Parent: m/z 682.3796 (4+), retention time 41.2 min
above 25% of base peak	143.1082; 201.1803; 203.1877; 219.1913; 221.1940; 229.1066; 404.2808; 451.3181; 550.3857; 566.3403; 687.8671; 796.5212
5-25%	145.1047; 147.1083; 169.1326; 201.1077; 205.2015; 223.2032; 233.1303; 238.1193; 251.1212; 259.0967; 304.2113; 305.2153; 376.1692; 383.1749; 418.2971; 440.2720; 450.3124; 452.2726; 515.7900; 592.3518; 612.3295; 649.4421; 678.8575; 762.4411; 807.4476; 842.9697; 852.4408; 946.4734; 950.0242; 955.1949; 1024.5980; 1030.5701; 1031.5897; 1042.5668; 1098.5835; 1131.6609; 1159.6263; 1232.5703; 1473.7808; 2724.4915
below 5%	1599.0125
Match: [iTRAQ8plex]-RGHVFEESQVAGTPMFVVK[iTRAQ8plex]
Chance of being right: 99%
Formula: C109[13C]14H196N32[15N]2O33S | Theoretical neutral mass: 2725.4835 Da | Error: +2.1 ppm | Bond coverage: 9 of 18 | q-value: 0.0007 | Measured neutral mass: 2725.489 Da
Peak annotations:
internal PMF: 376.1692
y1: 451.3181
b6++: 515.7900
y2: 550.3857
y3: 649.4421
b9-H2O++: 678.8575
b9++: 687.8671
y4: 796.5212
y6: 1024.5980
b6: 1030.5701
b7: 1159.6263
b10: 1473.7808

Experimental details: Source species: Homo sapiens. Conditions of this sample: strain: Calu-3; material: cells. Proteolysis: trypsin. Instrument for these spectra: TripleTOF 5600.